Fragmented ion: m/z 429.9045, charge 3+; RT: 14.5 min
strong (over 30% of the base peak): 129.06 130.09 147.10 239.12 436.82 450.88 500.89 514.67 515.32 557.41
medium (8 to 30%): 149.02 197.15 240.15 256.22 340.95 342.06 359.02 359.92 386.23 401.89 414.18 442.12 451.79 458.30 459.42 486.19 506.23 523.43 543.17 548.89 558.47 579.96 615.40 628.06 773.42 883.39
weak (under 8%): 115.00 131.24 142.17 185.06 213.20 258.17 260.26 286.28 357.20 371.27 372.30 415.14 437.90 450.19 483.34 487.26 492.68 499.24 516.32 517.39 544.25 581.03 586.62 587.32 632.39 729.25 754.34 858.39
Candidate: VRTEEREQIK (0.90)
Molecular formula: C53H94N18O19 | Calculated monoisotopic mass: 1286.6943 Da | Matched intensity: 37% | Precursor neutral mass: 1286.692 Da
Marked peaks: 129.06 y1-H2O or b2^2; 147.10 y1; 239.12 b2-NH3; 256.22 b2; 260.26 y2; 357.20 b3; 371.27 y3-NH3; 386.23 b6^2; 401.89 y6^2; 450.88 b7^2; 486.19 b4; 487.26 b4 isotope; 499.24 y4-H2O; 514.67 b8^2; 615.40 b5; 754.34 b6-NH3

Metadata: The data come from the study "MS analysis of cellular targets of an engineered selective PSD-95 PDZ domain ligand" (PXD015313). Species of origin: Rattus norvegicus. Sample conditions: strain: Sprague-Dawley; material: brain lysate pull-down; extract: streptavidin pull-down, in-gel tryptic digest. Proteolysis was carried out with trypsin. Which instrument and fragmentation? Orbitrap Fusion Lumos and HCD. Expect fragment mass errors of up to 0.5 m/z.